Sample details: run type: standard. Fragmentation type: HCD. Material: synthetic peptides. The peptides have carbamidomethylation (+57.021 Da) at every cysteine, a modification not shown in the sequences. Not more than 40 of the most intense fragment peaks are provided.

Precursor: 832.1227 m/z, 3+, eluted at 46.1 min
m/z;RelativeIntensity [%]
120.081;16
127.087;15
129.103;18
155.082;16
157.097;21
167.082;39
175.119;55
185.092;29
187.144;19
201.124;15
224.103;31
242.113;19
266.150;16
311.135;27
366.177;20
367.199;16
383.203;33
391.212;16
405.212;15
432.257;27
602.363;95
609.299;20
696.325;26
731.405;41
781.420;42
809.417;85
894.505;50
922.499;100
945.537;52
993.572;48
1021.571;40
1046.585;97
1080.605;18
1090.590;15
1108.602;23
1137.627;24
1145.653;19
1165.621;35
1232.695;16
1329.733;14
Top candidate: PERPESLLVSGPSVTLTEGLGTVR - 0.99
Modified residues: none; Molecular formula: C108H184N30O37; Bonds covered: 15 of 23; Measured neutral mass: 2493.346 Da
Fragment annotation:
175.119 y1
432.257 y4
602.363 y6
731.405 y7
945.537 y9
1046.585 y10
1145.653 y11
1232.695 y12
1329.733 y13
383.203 b3
609.299 b5
809.417 b7
405.212 b7^2
922.499 b8
1021.571 b9
1108.602 b10
1165.621 b11
366.177 b3-NH3
1090.590 b10-H2O
781.420 a7
894.505 a8
993.572 a9
1080.605 a10
1137.627 a11
127.087 internal GP-CO
155.082 internal GP
157.097 internal PS-CO
167.082 internal PS-H2O
185.092 internal PS
201.124 internal SL
224.103 internal SGP-H2O
242.113 internal SGP